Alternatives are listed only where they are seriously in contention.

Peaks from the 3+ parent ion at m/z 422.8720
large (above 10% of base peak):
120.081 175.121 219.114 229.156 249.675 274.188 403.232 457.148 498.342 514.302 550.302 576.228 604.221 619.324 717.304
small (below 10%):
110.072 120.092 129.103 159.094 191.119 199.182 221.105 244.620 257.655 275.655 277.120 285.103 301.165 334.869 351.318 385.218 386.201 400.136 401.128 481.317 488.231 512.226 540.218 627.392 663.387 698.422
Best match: M(+15.99)HDGFLFEVR (toss-up, 45%) / M(+15.99)HDGFIFEVR (toss-up, 45%)
The sequence fits with Ile and with Leu.
Neutral mass: 1265.594 Da
Peak identities for the leading candidate: imm(H) 110.07, imm(F) 120.08, y1 175.12, b2-64 221.11, y2 274.19, y4(2+) 275.66, internal FE 277.12, b2 285.10, y3-18 385.22, y3-17 386.20, b3 400.14, y3 403.23, b4 457.15, y4 550.30, a5 576.23, b5 604.22, y5 663.39, b6 717.30

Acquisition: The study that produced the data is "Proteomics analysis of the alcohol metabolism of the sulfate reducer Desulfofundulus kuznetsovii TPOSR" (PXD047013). Sample from Desulfofundulus sp. TPOSR. For digestion, trypsin was used. MS instrument: Orbitrap Exploris 480 | fragmentation: HCD.